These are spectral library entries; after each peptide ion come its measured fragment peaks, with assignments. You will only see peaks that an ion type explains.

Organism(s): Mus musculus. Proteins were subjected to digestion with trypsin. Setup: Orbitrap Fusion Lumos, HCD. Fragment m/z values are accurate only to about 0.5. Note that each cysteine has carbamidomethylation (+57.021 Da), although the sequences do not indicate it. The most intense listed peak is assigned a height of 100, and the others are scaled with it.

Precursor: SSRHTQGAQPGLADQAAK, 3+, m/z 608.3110
- 129.08: 11 y1-H2O
- 147.08: 9 y1
- 314.15: 5 b3-NH3
- 349.30: 12 b6^2
- 377.78: 15 b7^2
- 399.30: 10 y4-H2O
- 413.33: 36 b8^2
- 435.92: 52 y9^2
- 468.44: 18 b9-H2O^2
- 477.42: 100 b9^2
- 535.12: 18 y11^2
- 746.80: 14 y15^2
- 773.39: 11 y8
- 825.38: 24 b8
- 870.43: 74 y9
- 871.40: 39 y9 13C
- 953.40: 24 b9
- 954.39: 14 b9 13C
- 981.44: 6 y10-NH3
- 982.52: 3 y10-NH3 13C
- 998.43: 3 y10
- 1126.55: 3 y12
- 1127.56: 2 y12 13C
P(correct): 0.99

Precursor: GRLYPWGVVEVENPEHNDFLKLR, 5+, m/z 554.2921
- 157.16: 20 y1-H2O
- 294.38: 38 b5^2
- 387.33: 17 b6^2
- 415.63: 20 b7^2
- 416.31: 20 y3
- 465.51: 26 b8^2
- 490.31: 69 b4
- 521.91: 32 y8^2
- 537.76: 32 y13^3
- 613.68: 25 y15^3
- 635.04: 98 y10^2
- 691.69: 55 y11^2
- 756.62: 65 y12^2
- 773.38: 14 b6
- 806.14: 100 y13^2
- 830.38: 74 b7
- 831.41: 32 b7 13C
- 870.62: 74 y14^2
- 901.49: 13 a8
- 905.52: 11 y7
- 920.13: 30 y15^2
- 929.48: 25 b8
- 930.48: 17 b8 13C
- 1028.52: 3 b9
- 1042.53: 9 y8
- 1043.54: 6 y8 13C
- 1268.67: 8 y10
- 1269.74: 5 y10 13C
P(correct): 0.99

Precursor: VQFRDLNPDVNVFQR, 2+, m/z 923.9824
- 175.22: 29 y1
- 211.08: 7 b2-NH3
- 228.25: 12 b2
- 450.38: 8 y3
- 531.40: 9 b4
- 549.34: 15 y4
- 646.39: 27 b5
- 647.37: 11 b5 13C
- 650.07: 9 b11^2 or y11-H2O^2
- 663.42: 8 y5
- 699.46: 15 b12^2
- 762.49: 100 y6
- 763.47: 33 y6 13C
- 873.50: 24 b7
- 974.45: 32 y8
- 1085.53: 92 b9
- 1086.48: 49 b9 13C
- 1088.56: 18 y9
- 1089.64: 13 y9 13C
- 1201.55: 28 y10
- 1202.64: 13 y10 13C
- 1298.65: 14 b11
- 1316.68: 13 y11
- 1317.54: 8 y11 13C
- 1397.72: 9 b12
- 1672.76: 7 b14
P(correct): 0.99

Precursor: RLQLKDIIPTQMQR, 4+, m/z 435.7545
- 129.17: 33 a1
- 175.20: 27 y1
- 242.27: 9 a2
- 303.24: 27 y2
- 377.77: 32 b6^2
- 398.31: 24 b3
- 431.55: 100 precursor-H2O^4
- 490.98: 51 b8^2
- 511.32: 31 b4
- 545.25: 31 y4-NH3
- 562.27: 46 y4
- 563.27: 17 y4 13C
- 639.44: 20 b5
- 663.30: 16 y5
- 742.34: 30 y6-H2O
- 754.41: 24 b6
- 755.44: 11 b6 13C
- 760.37: 12 y6
- 849.50: 2 b7-H2O
- 855.48: 3 y7-H2O
- 867.46: 13 b7
- 868.44: 8 b7 13C
- 952.62: 2 a8
- 980.59: 8 b8
- 981.58: 4 b8 13C
P(correct): 0.99